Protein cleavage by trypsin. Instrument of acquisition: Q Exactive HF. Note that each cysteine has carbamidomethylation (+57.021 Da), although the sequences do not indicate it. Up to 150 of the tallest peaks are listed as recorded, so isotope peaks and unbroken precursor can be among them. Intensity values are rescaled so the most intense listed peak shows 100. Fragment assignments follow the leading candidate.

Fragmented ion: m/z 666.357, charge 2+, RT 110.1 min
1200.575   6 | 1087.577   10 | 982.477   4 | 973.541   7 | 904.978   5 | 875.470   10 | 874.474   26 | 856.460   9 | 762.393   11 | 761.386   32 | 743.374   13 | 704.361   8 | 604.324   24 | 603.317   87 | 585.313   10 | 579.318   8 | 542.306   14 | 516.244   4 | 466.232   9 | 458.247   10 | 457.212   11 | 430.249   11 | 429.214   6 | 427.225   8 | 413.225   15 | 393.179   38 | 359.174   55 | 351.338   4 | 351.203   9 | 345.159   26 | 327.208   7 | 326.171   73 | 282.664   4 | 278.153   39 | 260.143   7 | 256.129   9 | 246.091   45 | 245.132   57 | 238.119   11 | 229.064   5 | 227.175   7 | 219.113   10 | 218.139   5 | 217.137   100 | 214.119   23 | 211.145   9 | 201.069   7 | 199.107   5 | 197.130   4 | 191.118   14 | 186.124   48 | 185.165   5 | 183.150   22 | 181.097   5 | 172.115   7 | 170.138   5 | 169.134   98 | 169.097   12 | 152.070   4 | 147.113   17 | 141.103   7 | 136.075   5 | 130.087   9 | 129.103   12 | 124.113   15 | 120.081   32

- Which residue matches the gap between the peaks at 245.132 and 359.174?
  That is a gap of 114.042, so it matches asparagine (N) (residue mass 114.043).

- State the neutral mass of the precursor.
  The m/z less the proton mass (1.00728), all multiplied by 2, is 1330.699 Da.

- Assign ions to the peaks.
  m/z 129.10: y1-H2O
m/z 130.09: y1-NH3
m/z 147.11: y1
m/z 181.10: internal TP-H2O
m/z 183.15: internal PI-CO
m/z 186.12: internal NV-CO
m/z 199.11: internal TP
m/z 211.15: internal PI
m/z 214.12: internal NV
m/z 217.14: a2
m/z 218.14: a2 isotope
m/z 238.12: internal GTP-H2O
m/z 245.13: b2
m/z 246.09: internal MN
m/z 256.13: internal GTP
m/z 260.14: y2-H2O
m/z 278.15: y2
m/z 326.17: internal PID
m/z 345.16: internal MNV
m/z 359.17: b3
m/z 393.18: y3
m/z 430.25: a4
m/z 457.21: internal PIDM
m/z 458.25: b4
m/z 585.31: y5-H2O
m/z 603.32: y5
m/z 604.32: y5 isotope
m/z 704.36: y6
m/z 743.37: y7-H2O
m/z 761.39: y7
m/z 762.39: y7 isotope
m/z 856.46: y8-H2O
m/z 874.47: y8
m/z 875.47: y8 isotope
m/z 973.54: y9
m/z 1087.58: y10

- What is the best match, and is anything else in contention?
  1) IMNVLGTPIDMK - 0.99

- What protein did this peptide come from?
  ATP synthase subunit beta (atpD, B4F0E7, Proteus mirabilis), residues 88 to 99.

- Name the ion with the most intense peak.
  m/z 217.137 is identified as a2, representing the first 2 residues (IM), charge 1+, minus CO.

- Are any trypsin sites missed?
  No.